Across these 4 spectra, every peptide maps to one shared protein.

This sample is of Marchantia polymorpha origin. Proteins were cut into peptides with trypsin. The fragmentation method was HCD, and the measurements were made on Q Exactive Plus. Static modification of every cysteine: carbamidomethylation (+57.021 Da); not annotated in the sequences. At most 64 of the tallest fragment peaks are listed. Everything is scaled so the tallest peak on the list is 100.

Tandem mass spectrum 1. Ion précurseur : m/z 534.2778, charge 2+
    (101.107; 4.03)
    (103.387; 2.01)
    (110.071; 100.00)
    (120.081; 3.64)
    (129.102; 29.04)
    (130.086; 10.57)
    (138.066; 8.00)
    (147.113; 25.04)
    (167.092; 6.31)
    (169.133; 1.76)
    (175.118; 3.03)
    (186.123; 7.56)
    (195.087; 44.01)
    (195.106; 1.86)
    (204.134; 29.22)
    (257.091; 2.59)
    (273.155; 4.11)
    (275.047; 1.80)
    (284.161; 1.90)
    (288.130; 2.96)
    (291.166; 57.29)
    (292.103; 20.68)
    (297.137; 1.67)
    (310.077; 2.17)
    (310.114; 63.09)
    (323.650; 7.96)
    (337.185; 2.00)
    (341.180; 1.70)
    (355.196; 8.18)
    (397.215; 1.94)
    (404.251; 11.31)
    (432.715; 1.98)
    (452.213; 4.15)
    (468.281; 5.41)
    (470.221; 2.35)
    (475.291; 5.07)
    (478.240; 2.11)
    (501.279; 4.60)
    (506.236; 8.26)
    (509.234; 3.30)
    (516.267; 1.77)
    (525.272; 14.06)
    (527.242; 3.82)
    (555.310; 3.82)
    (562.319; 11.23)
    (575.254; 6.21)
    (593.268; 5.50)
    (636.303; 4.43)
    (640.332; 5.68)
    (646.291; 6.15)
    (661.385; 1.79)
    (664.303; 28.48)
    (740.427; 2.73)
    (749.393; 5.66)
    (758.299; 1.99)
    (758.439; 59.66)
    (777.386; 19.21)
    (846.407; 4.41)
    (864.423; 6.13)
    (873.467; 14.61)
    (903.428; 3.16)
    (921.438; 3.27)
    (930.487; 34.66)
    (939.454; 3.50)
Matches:
1) HGDPVSAISGK [99%]
Assigned peaks: 147.11 = y(1) | 204.13 = y(2) | 291.17 = y(3) | 404.25 = y(4) | 475.29 = y(5) | 562.32 = y(6) | 661.39 = y(7) | 758.44 = y(8) | 873.47 = y(9) | 930.49 = y(10) | 195.09 = b(2) | 310.11 = b(3) | 506.24 = b(5) | 593.27 = b(6) | 297.14 = b(6) 2+ | 664.30 = b(7) | 777.39 = b(8) | 864.42 = b(9) | 432.72 = b(9) 2+ | 921.44 = b(10) | 129.10 = y(1)-H2O | 130.09 = y(1)-NH3 | 186.12 = y(2)-H2O | 273.16 = y(3)-H2O | 740.43 = y(8)-H2O | 292.10 = b(3)-H2O | 575.25 = b(6)-H2O | 288.13 = b(6)-H2O 2+ | 646.29 = b(7)-H2O | 323.65 = b(7)-H2O 2+ | 846.41 = b(9)-H2O | 903.43 = b(10)-H2O | 167.09 = a(2) | 478.24 = a(5) | 749.39 = a(8) | 525.27 = prec-H2O 2+ | 284.16 = int. PVS | 355.20 = int. PVSA | 468.28 = int. PVSAI | 555.31 = int. PVSAIS | 101.11 = imm K | 110.07 = imm H

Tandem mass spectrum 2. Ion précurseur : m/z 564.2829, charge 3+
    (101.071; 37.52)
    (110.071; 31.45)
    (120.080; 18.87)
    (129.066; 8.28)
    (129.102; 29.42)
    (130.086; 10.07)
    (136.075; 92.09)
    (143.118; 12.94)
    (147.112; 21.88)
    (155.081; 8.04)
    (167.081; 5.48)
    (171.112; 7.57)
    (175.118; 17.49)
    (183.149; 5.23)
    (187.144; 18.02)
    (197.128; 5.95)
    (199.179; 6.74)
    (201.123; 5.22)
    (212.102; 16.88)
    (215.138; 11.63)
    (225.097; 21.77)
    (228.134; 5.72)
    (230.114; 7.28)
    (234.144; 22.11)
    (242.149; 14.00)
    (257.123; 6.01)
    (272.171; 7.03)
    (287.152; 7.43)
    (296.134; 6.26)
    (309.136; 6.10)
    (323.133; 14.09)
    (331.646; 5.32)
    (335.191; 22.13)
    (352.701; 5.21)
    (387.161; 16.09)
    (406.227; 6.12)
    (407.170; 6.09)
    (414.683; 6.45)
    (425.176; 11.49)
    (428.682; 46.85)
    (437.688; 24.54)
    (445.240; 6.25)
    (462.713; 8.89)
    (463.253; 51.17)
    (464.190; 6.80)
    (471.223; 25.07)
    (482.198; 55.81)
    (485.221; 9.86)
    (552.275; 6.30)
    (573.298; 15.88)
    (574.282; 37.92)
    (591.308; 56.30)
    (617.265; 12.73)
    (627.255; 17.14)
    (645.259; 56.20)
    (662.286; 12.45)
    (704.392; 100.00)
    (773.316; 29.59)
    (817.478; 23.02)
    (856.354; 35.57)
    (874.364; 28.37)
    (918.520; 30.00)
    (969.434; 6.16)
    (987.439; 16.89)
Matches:
1) HSAEGYQTLIQGATSK [99%]
Assigned peaks: 147.11 = y(1) | 234.14 = y(2) | 335.19 = y(3) | 406.23 = y(4) | 463.25 = y(5) | 591.31 = y(6) | 704.39 = y(7) | 352.70 = y(7) 2+ | 817.48 = y(8) | 918.52 = y(9) | 225.10 = b(2) | 296.13 = b(3) | 425.18 = b(4) | 482.20 = b(5) | 645.26 = b(6) | 323.13 = b(6) 2+ | 773.32 = b(7) | 387.16 = b(7) 2+ | 874.36 = b(8) | 437.69 = b(8) 2+ | 987.44 = b(9) | 129.10 = y(1)-H2O | 130.09 = y(1)-NH3 | 445.24 = y(5)-H2O | 573.30 = y(6)-H2O | 574.28 = y(6)-NH3 | 287.15 = y(6)-H2O 2+ | 407.17 = b(4)-H2O | 464.19 = b(5)-H2O | 627.26 = b(6)-H2O | 856.35 = b(8)-H2O | 428.68 = b(8)-H2O 2+ | 969.43 = b(9)-H2O | 485.22 = b(9)-H2O 2+ | 617.27 = a(6) | 129.07 = int. GA | 187.14 = int. TL-CO | 197.13 = int. TL-H2O | 212.10 = int. QT-H2O | 215.14 = int. TL | 230.11 = int. QT | 242.15 = int. IQ | 257.12 = int. QGA | 101.07 = imm Q | 110.07 = imm H | 136.08 = imm Y

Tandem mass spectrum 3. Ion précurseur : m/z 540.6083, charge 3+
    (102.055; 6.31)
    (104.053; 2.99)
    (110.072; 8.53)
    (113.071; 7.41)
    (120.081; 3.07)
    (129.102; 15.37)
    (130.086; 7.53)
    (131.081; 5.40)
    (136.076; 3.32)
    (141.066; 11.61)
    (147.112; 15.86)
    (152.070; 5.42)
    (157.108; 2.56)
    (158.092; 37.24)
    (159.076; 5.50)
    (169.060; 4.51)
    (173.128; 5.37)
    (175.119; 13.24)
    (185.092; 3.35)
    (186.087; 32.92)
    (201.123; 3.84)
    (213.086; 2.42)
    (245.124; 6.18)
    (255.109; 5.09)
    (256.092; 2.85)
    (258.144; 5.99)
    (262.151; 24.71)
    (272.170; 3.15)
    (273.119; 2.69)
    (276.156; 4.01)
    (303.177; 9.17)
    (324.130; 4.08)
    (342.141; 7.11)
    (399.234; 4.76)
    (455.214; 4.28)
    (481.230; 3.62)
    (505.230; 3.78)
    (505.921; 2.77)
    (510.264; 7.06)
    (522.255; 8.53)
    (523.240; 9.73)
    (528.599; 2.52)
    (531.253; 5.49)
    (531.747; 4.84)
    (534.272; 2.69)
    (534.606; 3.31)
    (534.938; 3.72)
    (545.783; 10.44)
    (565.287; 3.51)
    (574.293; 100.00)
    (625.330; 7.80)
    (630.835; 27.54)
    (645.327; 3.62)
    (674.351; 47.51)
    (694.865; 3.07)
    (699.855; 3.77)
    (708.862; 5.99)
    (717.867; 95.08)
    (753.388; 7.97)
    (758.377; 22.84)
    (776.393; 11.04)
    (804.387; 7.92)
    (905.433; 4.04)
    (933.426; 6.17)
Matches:
1) NASSIGASRPGSATSTR [98%]
Assigned peaks: 175.12 = y(1) | 776.39 = y(8) | 510.26 = y(10) 2+ | 545.78 = y(11) 2+ | 574.29 = y(12) 2+ | 630.84 = y(13) 2+ | 674.35 = y(14) 2+ | 717.87 = y(15) 2+ | 753.39 = y(16) 2+ | 186.09 = b(2) | 273.12 = b(3) | 157.11 = y(1)-H2O | 758.38 = y(8)-H2O | 565.29 = y(12)-H2O 2+ | 708.86 = y(15)-H2O 2+ | 169.06 = b(2)-NH3 | 255.11 = b(3)-H2O | 256.09 = b(3)-NH3 | 342.14 = b(4)-H2O | 158.09 = a(2) | 245.12 = a(3) | 534.61 = prec-H2O 3+ | 131.08 = int. AS-CO | 141.07 = int. AS-H2O | 159.08 = int. AS | 173.13 = int. SI-CO | 201.12 = int. SI | 258.14 = int. SIG | 534.94 = prec-H2O 3+ 13C

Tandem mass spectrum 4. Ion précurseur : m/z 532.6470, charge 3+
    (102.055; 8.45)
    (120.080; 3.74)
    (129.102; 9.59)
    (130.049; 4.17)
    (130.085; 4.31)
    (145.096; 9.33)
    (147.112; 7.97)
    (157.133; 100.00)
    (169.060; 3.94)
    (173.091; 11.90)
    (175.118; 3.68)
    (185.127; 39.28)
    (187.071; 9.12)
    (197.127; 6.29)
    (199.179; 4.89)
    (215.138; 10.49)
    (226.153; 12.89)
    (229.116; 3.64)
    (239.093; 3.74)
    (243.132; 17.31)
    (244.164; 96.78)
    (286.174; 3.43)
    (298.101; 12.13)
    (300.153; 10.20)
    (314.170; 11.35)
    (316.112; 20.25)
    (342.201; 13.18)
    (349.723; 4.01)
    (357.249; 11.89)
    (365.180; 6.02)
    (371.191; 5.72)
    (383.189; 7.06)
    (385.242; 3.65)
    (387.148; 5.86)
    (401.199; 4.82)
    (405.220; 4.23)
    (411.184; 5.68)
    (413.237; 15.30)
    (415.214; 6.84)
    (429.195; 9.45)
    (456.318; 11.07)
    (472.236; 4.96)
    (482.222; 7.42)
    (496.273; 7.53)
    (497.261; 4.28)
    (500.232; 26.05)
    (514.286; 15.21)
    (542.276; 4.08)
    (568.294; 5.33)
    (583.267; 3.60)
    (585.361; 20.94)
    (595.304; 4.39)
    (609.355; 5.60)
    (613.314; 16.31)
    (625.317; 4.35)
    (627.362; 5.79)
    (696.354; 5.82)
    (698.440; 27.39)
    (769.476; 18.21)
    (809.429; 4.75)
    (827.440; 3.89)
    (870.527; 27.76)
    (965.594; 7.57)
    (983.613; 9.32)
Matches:
1) AIEGEILTALEVIPK [99%]
Assigned peaks: 147.11 = y(1) | 244.16 = y(2) | 357.25 = y(3) | 456.32 = y(4) | 585.36 = y(5) | 698.44 = y(6) | 349.72 = y(6) 2+ | 769.48 = y(7) | 385.24 = y(7) 2+ | 870.53 = y(8) | 983.61 = y(9) | 185.13 = b(2) | 314.17 = b(3) | 371.19 = b(4) | 500.23 = b(5) | 613.31 = b(6) | 827.44 = b(8) | 129.10 = y(1)-H2O | 130.09 = y(1)-NH3 | 226.15 = y(2)-H2O | 965.59 = y(9)-H2O | 482.22 = b(5)-H2O | 595.30 = b(6)-H2O | 809.43 = b(8)-H2O | 157.13 = a(2) | 286.17 = a(3) | 472.24 = a(5) | 145.10 = int. TA-CO | 169.06 = int. EG-H2O | 173.09 = int. TA | 187.07 = int. EG | 197.13 = int. LT-H2O | 215.14 = int. LT | 229.12 = int. EV | 243.13 = int. IE | 298.10 = int. EGE-H2O | 300.15 = int. IEG | 316.11 = int. EGE | 342.20 = int. LEV | 413.24 = int. GEIL | 415.21 = int. TALE | 429.20 = int. IEGE | 102.06 = imm E

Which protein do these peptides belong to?
Ig-like domain-containing protein (MARPO_0023s0068, A0A2R6XCJ3).